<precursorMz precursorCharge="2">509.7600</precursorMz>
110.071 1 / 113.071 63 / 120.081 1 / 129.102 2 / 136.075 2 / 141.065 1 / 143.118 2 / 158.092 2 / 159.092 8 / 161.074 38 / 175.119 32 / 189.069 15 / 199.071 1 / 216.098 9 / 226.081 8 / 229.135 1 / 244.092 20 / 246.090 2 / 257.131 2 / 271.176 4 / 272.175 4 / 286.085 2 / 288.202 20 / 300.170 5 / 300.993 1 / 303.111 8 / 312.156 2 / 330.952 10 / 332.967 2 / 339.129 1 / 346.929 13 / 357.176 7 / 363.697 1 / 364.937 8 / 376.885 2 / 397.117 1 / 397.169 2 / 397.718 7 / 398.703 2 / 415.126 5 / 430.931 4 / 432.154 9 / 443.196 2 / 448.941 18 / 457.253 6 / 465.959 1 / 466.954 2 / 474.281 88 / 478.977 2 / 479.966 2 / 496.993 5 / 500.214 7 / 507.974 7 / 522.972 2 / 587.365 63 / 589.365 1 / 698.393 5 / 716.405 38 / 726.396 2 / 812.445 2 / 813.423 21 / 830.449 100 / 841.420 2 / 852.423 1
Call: GMNEIWLR [0.99]
PTMs: none
Elemental formula: C45H71N13O12S
Calculated mass: 1017.5066 Da
Precursor error: -1.1 ppm
Explained intensity: 73%
Bond coverage: 6 of 7
Protein match: Fermitin family homolog 2 (FERMT2, Q96AC1)
Protein positions: 450-457
Measured neutral mass: 1017.505 Da
Stretches of unproven order: G1-M2
What each peak is:
830.449,y6
474.281,y3
587.365,y4
161.074,a2
716.405,y5
175.119,y1
813.423,y6-NH3
244.092,internal NE
288.202,y2
189.069,b2
216.098,internal NE-CO
432.154,b4
226.081,internal NE-H2O
159.092,imm. W
303.111,b3
357.176,internal NEI
457.253,y3-NH3
300.170,internal IW
698.393,y5-H2O
415.126,b4-NH3
271.176,y2-NH3
272.175,internal IW-CO
812.445,y6-H2O
286.085,b3-NH3
246.090,internal MN
158.092,y1-NH3

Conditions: The biological material was derived from Homo sapiens. The spectra were recorded with HCD fragmentation.